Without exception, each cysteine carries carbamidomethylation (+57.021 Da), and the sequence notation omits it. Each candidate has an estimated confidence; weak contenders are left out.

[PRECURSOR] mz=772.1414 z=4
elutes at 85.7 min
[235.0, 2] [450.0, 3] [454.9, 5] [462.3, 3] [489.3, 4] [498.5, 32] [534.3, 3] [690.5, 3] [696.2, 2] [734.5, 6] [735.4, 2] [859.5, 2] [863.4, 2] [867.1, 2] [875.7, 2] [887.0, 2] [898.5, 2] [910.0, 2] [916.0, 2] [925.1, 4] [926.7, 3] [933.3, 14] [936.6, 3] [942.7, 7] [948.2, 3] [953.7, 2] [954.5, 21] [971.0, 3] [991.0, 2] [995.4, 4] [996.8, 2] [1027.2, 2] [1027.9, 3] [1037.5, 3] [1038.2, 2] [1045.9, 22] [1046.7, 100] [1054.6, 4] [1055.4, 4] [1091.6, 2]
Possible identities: {"LISNASDALDKIRYQSLSDPHALDAEKD": 0.90}
Mods: none
Formula: C132H213N37O48
Error: +0.0 ppm
Explained intensity: 27%
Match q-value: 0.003
Protein: Heat shock protein 90 homolog (swo1, P41887)
Precursor neutral mass: 3084.536 Da
Peptide ends: one end was not made by the enzyme
Order not shown by the fragments: L1-S3, S6-L9, D10-D19, H21-D24, A25-D28
Annotated peaks:
[235.0, 2][unknown] [450.0, 3][y8^2] [454.9, 5][unknown] [462.3, 3][y4] [489.3, 4][unknown] [498.5, 32][y9^2] [534.3, 3][unknown] [690.5, 3][unknown] [696.2, 2][unknown] [734.5, 6][y19^3] [735.4, 2][unknown] [859.5, 2][unknown] [863.4, 2][y23^3] [867.1, 2][unknown] [875.7, 2][unknown] [887.0, 2][y24^3] [898.5, 2][unknown] [910.0, 2][unknown] [916.0, 2][unknown] [925.1, 4][y25^3] [926.7, 3][unknown] [933.3, 14][unknown] [936.6, 3][unknown] [942.7, 7][unknown] [948.2, 3][unknown] [953.7, 2][unknown] [954.5, 21][unknown] [971.0, 3][unknown] [991.0, 2][unknown] [995.4, 4][y9] [996.8, 2][unknown] [1027.2, 2][unknown] [1027.9, 3][unknown] [1037.5, 3][unknown] [1038.2, 2][unknown] [1045.9, 22][b19^2] [1046.7, 100][unknown] [1054.6, 4][unknown] [1055.4, 4][unknown] [1091.6, 2][unknown]

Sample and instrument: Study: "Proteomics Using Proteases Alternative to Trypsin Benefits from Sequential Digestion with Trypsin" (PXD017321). Source organism: Schizosaccharomyces pombe OY26. Recorded for this sample: strain: oy26; material: whole cell lysate; extract: in-gel digest with GluC. The digesting enzyme was Glu-C. Tandem mass spectra were obtained on LTQ Orbitrap Elite by means of CID fragmentation. Low-resolution MS/MS; allow 0.5 m/z on fragment masses.